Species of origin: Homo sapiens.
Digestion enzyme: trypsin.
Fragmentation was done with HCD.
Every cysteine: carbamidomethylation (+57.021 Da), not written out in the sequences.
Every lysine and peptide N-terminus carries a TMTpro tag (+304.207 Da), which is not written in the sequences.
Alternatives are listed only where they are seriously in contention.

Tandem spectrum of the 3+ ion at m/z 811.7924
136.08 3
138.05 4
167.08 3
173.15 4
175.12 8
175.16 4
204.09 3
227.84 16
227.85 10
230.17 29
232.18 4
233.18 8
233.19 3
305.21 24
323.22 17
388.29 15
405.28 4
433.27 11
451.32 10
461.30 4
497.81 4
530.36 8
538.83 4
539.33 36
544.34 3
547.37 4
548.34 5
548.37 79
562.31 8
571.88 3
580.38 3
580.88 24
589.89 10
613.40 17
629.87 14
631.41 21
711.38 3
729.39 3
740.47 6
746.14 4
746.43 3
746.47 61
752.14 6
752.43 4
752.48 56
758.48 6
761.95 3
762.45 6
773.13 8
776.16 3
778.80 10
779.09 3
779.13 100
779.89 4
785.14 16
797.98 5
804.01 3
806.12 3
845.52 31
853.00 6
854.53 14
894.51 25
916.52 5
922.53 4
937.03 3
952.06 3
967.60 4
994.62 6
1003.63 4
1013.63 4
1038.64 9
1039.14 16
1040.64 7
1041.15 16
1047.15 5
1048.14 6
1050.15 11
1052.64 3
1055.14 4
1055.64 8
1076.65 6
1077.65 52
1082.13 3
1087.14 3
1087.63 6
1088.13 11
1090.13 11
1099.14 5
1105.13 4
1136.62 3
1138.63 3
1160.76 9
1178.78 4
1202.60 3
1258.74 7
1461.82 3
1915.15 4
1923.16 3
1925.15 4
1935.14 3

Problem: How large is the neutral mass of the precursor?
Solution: A neutral mass of 2432.355 Da follows from (m/z − 1.00728) × 3.

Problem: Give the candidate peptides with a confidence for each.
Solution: QEKT(ph)PKT(ph)PK, probability 99%

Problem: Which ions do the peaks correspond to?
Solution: 451.32 is y1, 548.37 is y2, 729.39 is y3, 1258.74 is y5, 629.87 is y5^2, 433.27 is b1, 562.31 is b2, 994.62 is b3, 497.81 is b3^2, 853.00 is b6^2, 530.36 is y2-H2O, 631.41 is y3-H3PO4, 711.38 is y3-H2O, 1160.76 is y5-H3PO4, 580.88 is y5-H3PO4^2, 952.06 is y8-H3PO4^2, 1077.65 is b4-H3PO4, 539.33 is b4-H3PO4^2, 804.01 is b6-H3PO4^2, 894.51 is b7-H3PO4^2, 405.28 is a1, 779.13 is precursor-H3PO4^3, 305.21 is whole tag